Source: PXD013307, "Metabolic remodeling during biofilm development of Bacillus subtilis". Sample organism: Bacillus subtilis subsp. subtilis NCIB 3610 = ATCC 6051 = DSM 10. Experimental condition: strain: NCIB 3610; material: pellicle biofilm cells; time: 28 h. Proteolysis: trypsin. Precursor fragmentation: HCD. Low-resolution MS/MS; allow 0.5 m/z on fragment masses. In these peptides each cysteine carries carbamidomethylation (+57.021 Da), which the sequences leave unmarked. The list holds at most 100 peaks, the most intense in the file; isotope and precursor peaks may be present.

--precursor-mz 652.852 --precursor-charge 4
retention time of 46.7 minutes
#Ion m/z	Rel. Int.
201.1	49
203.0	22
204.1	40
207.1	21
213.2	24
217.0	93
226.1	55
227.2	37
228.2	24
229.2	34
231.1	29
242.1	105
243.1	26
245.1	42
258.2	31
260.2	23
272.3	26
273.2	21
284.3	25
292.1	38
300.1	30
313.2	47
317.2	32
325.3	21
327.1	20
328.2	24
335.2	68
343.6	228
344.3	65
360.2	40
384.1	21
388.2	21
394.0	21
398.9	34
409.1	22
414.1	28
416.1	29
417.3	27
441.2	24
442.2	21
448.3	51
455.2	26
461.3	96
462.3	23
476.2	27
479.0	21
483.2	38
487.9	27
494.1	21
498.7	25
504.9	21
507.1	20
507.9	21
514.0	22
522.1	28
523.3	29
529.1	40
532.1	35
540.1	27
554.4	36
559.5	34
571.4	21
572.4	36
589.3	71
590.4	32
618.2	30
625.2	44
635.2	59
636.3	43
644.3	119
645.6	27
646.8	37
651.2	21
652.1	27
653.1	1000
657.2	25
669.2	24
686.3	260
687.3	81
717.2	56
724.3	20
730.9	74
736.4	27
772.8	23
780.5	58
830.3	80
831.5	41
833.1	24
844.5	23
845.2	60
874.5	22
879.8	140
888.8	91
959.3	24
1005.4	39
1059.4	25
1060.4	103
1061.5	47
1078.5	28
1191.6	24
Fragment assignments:
- 686.3: y7
- 343.6: y7(2+)
- 879.8: b16-18(2+) or b16-17(2+)
- 242.1: b3
- 461.3: y5
- 888.8: b16(2+)
- 687.3: y7 isotope
- 730.9: b13(2+)
- 589.3: y6
- 845.2: b15(2+)
- 780.5: b14(2+)
- 313.2: b4
- 360.2: y4
- 204.1: y2
- 590.4: y6 isotope
- 476.2: b5
- 462.3: y5 isotope
What it could be:
1. GLAAYKIPDRVEFVESFPQTGVGK 99%
Monoisotopic mass: 2607.3697 Da
Share of listed intensity explained: 28%
Bond coverage: 12 of 23
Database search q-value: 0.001
Precursor neutral mass: 2607.379 Da